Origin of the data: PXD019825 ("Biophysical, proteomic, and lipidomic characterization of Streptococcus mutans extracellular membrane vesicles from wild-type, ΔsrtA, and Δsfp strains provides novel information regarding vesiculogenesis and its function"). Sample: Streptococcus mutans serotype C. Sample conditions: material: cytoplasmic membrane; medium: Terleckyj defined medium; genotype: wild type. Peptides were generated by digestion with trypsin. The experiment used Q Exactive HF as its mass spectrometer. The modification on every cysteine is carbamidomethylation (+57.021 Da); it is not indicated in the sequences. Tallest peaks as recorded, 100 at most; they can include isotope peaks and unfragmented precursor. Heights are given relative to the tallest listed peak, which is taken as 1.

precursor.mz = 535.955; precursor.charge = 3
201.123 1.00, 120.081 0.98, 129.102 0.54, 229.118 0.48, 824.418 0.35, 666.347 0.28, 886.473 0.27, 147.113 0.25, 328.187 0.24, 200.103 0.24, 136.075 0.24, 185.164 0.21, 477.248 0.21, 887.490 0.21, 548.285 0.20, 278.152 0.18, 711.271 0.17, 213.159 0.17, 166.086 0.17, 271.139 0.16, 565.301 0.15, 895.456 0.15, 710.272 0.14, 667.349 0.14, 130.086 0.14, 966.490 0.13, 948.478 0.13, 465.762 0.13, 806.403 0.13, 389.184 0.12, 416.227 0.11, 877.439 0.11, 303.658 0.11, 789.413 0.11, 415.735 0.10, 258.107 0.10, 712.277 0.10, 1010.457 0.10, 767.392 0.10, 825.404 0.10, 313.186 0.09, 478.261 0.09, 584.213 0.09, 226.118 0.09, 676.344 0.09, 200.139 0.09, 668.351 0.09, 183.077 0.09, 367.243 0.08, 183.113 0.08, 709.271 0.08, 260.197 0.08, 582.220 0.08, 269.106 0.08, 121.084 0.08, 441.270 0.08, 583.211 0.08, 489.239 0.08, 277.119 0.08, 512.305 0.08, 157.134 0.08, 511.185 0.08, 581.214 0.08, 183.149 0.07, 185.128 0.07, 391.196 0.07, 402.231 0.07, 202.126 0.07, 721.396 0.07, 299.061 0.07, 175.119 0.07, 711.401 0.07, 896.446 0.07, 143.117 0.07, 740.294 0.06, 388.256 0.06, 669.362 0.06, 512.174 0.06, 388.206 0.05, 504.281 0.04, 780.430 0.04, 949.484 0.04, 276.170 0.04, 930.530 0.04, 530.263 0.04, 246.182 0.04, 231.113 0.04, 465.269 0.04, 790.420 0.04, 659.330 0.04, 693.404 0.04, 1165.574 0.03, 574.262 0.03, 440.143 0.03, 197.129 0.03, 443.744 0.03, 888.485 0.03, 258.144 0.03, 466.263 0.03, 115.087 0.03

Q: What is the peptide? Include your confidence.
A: DLVLAQAAGTTSSMIK
Chance of being right: 99%

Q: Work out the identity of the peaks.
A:
201.123 → a2
129.102 → y1-H2O
229.118 → b2
824.418 → y8
666.347 → y6
147.113 → y1
328.187 → b3
200.103 → int AAG
271.139 → int AQA
565.301 → y5
895.456 → y9
667.349 → y6 iso1
130.086 → y1-NH3
966.490 → y10
948.478 → y10-H2O
806.403 → y8-H2O
877.439 → y9-H2O
767.392 → y7
313.186 → int LAQ
478.261 → y4
668.351 → y6 iso2
260.197 → y2
441.270 → b4
512.305 → b5
202.126 → a2 iso1
711.401 → b7
949.484 → y10-H2O iso1
1165.574 → y12

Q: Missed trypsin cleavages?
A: Zero missed sites.

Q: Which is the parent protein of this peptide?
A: Purine nucleoside phosphorylase DeoD-type (deoD, A0AAX1K441), residues 102 to 117.

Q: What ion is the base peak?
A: The peak at m/z 201.123 is assigned to a2, which represents the first 2 residues (DL), charge 1+, minus CO.

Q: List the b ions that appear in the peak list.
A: b2, b3, b4, b5 and b7.